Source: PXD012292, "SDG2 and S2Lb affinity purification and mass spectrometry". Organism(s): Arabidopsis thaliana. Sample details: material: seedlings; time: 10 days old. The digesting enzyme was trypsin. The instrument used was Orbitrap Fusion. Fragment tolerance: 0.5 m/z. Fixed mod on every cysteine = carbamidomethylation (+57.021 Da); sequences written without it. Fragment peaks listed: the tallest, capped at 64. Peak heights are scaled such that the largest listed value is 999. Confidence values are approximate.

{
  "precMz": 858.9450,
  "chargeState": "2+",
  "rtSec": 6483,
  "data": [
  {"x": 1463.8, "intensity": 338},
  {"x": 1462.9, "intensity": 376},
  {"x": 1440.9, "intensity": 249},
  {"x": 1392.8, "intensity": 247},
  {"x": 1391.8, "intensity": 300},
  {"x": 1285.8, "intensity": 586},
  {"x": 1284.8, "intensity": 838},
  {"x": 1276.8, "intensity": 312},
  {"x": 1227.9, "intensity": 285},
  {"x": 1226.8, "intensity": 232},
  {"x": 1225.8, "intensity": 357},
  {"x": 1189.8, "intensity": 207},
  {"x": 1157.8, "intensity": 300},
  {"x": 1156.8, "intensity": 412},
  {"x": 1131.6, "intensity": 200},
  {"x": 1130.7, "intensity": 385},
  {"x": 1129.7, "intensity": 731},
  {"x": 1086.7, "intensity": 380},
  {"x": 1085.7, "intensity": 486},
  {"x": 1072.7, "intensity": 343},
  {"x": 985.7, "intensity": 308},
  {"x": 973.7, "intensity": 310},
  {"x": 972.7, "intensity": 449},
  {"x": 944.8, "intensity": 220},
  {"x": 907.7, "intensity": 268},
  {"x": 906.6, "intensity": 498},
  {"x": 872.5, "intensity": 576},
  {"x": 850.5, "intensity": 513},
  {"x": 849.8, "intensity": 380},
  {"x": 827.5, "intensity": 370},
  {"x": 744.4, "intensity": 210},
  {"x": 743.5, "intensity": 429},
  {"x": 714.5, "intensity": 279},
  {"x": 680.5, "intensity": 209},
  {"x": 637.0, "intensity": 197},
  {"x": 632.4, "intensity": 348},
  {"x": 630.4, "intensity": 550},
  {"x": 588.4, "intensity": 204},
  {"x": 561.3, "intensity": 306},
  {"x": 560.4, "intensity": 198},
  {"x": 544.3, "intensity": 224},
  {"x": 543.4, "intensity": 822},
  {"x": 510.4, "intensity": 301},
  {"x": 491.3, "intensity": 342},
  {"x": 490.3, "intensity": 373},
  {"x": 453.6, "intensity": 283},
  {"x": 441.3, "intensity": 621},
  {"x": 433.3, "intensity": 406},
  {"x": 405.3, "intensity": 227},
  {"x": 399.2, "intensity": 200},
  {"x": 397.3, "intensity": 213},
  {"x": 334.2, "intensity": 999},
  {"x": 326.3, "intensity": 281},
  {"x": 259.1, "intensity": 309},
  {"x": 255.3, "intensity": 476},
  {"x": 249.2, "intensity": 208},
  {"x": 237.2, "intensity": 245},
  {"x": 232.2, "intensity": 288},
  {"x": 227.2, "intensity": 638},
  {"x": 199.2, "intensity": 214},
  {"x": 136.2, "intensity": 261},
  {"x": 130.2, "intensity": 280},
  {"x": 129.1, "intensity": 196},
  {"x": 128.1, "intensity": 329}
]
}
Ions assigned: 232.2 y2+ | 543.4 y5+ | 630.4 y6+ | 743.5 y7+ | 872.5 y8+ | 985.7 y9+ | 1072.7 y10+ | 1129.7 y11+ | 1276.8 y12+ | 1391.8 y13+ | 1462.9 y14+ | 255.3 b2+ | 326.3 b3+ | 441.3 b4+ | 588.4 b5+ | 237.2 b2-H2O+ | 714.5 b7-H2O+ | 827.5 b8-H2O+ | 128.1 a1+ | 227.2 a2+ | 560.4 a5+ | 849.8 parent-H2O++ | 544.3 y5+ isotope | 744.4 y7+ isotope | 1130.7 y11+ isotope | 1392.8 y13+ isotope | 1463.8 y14+ isotope
Suggested sequence: (ac)-LVADFGSLELSPVDGR
Confidence: 0.75